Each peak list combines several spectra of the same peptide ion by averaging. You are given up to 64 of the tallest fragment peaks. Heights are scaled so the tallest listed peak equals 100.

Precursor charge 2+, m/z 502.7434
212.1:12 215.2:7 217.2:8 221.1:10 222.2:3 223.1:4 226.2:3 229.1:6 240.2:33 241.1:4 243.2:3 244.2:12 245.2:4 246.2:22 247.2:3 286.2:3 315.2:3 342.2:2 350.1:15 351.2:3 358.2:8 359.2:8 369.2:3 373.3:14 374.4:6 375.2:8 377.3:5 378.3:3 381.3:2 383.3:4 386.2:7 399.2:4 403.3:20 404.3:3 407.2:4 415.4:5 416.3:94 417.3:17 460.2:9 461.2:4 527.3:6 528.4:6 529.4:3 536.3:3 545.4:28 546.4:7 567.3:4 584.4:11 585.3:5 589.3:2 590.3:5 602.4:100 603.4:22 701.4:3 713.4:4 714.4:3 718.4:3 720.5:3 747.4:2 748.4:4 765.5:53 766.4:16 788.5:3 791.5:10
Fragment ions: y2 +AR = 246.2, y3 +L = 359.2, y4 +G = 416.3, y5 +E = 545.4, y6 +G = 602.4, y7 +Y = 765.5, b2 +Q[Gln->pyro-Glu]Q = 240.2, b3 +Y = 403.3, b4 +G = 460.2, b5 +E = 589.3, y2-NH3 = 229.1, y4-NH3 = 399.2, y5-H2O = 527.3, y5-NH3 = 528.4, y6-H2O = 584.4, y7-H2O = 747.4, y7-NH3 = 748.4, b2-NH3 = 223.1, b3-NH3 = 386.2, a2 = 212.1, a3 = 375.2, b3 iso1 = 404.3, y4 iso1 = 417.3, b4 iso1 = 461.2, y5-NH3 iso1 = 529.4, y5 iso1 = 546.4, y6 iso1 = 603.4, y7 iso1 = 766.4
Candidates: {"Q[Gln->pyro-Glu]QYGEGLAR": "99%"}
Molecular formula: C43H65N13O15
Monoisotopic mass: 1003.4723 Da
Share of listed intensity explained: 74%
Bond coverage: 6 of 8

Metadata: Sample organism: Escherichia coli. Dissociation method: HCD. Fragment m/z values are accurate only to about 0.5.